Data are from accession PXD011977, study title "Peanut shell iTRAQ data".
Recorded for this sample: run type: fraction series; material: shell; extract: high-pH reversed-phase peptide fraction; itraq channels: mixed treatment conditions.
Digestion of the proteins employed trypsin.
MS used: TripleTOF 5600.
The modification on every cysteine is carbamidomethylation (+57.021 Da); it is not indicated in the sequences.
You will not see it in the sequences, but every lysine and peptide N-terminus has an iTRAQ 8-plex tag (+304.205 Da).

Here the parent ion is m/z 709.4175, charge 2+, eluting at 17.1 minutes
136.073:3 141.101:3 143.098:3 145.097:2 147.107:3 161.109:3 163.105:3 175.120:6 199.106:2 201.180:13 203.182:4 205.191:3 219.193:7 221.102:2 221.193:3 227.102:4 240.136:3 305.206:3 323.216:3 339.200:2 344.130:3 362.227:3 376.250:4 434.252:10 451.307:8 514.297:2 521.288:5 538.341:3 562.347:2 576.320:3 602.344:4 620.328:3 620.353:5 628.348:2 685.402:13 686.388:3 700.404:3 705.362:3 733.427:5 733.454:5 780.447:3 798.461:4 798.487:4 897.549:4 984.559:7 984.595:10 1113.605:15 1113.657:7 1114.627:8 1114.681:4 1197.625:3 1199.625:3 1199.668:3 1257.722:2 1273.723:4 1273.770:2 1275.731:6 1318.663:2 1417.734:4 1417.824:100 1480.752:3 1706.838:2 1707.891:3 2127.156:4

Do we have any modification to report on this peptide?
The answer is no.

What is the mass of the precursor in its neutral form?
1416.820 Da, found by subtracting 1.00728 from the m/z and multiplying the difference by 2.

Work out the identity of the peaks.
685.402 = y7, 434.252 = b1, 984.595 = y10, 175.120 = y1, 521.288 = b2, 620.353 = b3, 733.427 = b4, 798.487 = y8, 602.344 = b3-H2O, 897.549 = y9, 700.404 = precursor-H2O²⁺

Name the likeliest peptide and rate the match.
ESVLPAAVTAR
Probability: 99%
Other possibilities: n/a

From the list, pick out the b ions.
b1, b2, b3 and b4.